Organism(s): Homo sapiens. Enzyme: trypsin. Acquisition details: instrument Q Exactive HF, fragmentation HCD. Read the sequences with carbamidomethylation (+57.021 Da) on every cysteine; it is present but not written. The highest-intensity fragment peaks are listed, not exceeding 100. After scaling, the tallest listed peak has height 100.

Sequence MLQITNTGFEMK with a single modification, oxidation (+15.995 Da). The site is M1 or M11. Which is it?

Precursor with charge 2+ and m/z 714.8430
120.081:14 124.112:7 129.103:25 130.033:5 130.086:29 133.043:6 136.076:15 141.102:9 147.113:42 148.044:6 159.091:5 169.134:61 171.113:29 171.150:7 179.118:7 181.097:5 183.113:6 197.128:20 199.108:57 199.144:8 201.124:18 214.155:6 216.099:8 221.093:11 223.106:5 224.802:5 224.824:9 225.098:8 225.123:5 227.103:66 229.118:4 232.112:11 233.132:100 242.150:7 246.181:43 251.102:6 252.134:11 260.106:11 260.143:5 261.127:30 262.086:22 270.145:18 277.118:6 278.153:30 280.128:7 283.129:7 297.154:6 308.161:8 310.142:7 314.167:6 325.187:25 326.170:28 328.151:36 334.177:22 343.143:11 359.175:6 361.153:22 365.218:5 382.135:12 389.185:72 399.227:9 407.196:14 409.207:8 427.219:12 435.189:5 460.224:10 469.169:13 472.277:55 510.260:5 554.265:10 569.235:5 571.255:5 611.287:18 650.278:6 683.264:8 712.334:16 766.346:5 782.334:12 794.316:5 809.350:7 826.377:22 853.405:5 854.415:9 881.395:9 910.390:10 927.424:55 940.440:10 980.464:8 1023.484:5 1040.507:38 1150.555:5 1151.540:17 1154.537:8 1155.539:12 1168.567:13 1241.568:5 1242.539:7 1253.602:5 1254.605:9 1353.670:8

The ion evidence from b3+ at 389.185, y8+ at 927.424 and y9+ at 1040.507 matches a modified M1 and not a modification on M11. The site is M1, and the peptide is written M[+15.9949]LQITNTGFEMK.

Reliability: fairly high
Fragment annotation: 233.132 -> a2+, 389.185 -> b3+, 927.424 -> y8+, 147.113 -> y1+, 1040.507 -> y9+, 278.153 -> y2+, 261.127 -> b2+, 130.086 -> y1-NH3+, 129.103 -> y1-H2O+, 325.187 -> b3-CH4SO+, 826.377 -> y7+, 197.128 -> b2-CH4SO+, 611.287 -> y5+, 1151.540 -> b10+, 712.334 -> y6+, 120.081 -> Imm-F, 407.196 -> y3+, 1168.567 -> y10+, 554.265 -> y4+, 910.390 -> y8-NH3+, 809.350 -> y7-NH3+, 435.189 -> int TGFE, 1023.484 -> y9-NH3+, 260.143 -> y2-H2O+, 1150.555 -> y10-H2O+
Another precursor seems to contribute: TPEVTCVVVDVSHEDPEVK (3+, m/z 713.68): 199.108 -> b2+, 246.181 -> y2+, 328.151 -> b3+, 427.219 -> b4+, 472.277 -> y4+, 853.405 -> y7+, 940.440 -> y8+, 1154.537 -> y10+, 1253.602 -> y11+